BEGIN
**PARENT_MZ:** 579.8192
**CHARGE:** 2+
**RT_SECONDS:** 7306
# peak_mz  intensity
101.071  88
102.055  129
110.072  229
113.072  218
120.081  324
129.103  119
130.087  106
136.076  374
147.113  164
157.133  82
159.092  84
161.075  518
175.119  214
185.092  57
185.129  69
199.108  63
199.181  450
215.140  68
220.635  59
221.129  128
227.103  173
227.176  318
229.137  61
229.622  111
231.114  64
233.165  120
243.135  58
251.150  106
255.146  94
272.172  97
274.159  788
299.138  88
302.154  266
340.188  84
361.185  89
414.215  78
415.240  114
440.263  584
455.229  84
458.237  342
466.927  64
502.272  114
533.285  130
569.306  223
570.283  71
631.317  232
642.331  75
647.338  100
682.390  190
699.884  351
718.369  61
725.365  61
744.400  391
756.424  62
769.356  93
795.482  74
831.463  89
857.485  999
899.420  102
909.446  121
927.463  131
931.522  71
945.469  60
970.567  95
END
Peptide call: [+57.0215]-MILLEVNNR
Certainty: moderate, 65%
Alternative assignments: M[+57.0215]ILLEVNNR (very low, 20%)
These differ only in where the modification sits.
Fragment ions, assuming the first: Imm-E 102.055, a1 161.075, y1 175.119, a2 274.159, b2 302.154, b3 415.240, y4 502.272, y5 631.317, y6 744.400, y7 857.485, y8 970.567

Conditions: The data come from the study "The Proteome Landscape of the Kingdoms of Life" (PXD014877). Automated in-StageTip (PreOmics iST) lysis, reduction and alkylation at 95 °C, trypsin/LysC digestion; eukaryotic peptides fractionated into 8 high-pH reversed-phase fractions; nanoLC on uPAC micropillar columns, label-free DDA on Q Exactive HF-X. Experimental condition: organism: Gallus gallus; fraction: high-pH fraction 7. The peptides come from proteins digested with trypsin. For these spectra the fragmentation method was HCD.